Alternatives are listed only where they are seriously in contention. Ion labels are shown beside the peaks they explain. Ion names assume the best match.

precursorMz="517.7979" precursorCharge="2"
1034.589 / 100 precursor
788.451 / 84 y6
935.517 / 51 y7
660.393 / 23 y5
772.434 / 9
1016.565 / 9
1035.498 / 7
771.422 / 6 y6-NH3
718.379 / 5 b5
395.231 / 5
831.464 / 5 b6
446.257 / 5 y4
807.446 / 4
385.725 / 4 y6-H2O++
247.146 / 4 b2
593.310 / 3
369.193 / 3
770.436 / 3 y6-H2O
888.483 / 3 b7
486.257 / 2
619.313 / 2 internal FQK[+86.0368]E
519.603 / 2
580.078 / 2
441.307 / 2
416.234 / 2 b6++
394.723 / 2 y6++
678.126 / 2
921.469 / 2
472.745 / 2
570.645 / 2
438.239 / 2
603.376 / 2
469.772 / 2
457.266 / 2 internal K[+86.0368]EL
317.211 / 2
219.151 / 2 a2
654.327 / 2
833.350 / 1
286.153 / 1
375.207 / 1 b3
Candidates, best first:
1) VFQK[+86.0368]ELGK 90%
Elemental formula: C48H79N11O14
Precursor mass error: +0.4 ppm
Explained intensity: 82%
Cleavages seen: 7 of 7

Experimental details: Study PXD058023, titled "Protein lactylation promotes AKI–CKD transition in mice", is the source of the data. The sample derives from Mus musculus. Sample details: material: kidney. Protease used: trypsin. MS instrument: timsTOF Pro. Processing: isotope clusters collapsed and converted to charge 1; other peaks left as measured.